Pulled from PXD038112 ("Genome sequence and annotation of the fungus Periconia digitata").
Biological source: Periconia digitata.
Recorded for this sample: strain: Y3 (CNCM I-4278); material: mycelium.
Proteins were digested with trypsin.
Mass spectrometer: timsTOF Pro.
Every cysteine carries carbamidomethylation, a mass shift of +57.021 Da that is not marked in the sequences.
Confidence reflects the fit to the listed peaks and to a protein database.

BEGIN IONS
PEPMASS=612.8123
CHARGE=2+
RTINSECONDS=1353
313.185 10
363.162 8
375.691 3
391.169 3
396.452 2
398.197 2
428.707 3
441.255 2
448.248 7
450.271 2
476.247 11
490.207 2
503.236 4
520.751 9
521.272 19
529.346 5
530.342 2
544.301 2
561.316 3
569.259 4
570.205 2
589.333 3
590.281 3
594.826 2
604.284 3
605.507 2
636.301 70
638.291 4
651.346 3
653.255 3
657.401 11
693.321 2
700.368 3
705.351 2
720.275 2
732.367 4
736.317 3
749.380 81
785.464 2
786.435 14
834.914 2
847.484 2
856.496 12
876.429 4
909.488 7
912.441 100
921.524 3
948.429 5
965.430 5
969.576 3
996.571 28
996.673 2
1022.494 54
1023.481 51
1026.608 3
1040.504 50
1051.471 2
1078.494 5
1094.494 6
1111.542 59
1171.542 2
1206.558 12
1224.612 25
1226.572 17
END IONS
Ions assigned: 521.272 y4 | 636.301 y5 | 749.380 y6 | 912.441 y7 | 1040.504 y8 | 520.751 y8++ | 1111.542 y9 | 313.185 b3 | 476.247 b4 | 589.333 b5 | 965.430 b8 | 732.367 y6-NH3 | 1022.494 y8-H2O | 1023.481 y8-NH3 | 1094.494 y9-NH3 | 363.162 internal AQY
Best candidate: IAQYIDTCIK (prob. 99%)
PTMs: only the fixed ones; Elemental formula: C54H89N13O17S; Precursor error: -9.8 ppm; Matched intensity: 69%; Cleavages seen: 7 of 9; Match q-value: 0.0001; Protein match: Serine hydroxymethyltransferase (PDIGIT_LOCUS11891, A0A9W4UPI5); Location: 413-422
Apparently also in the isolation window: AQGLAQGAGLAIR [z=2] - 529.346 y5 | 657.401 y7 | 856.496 y9 | 969.576 y10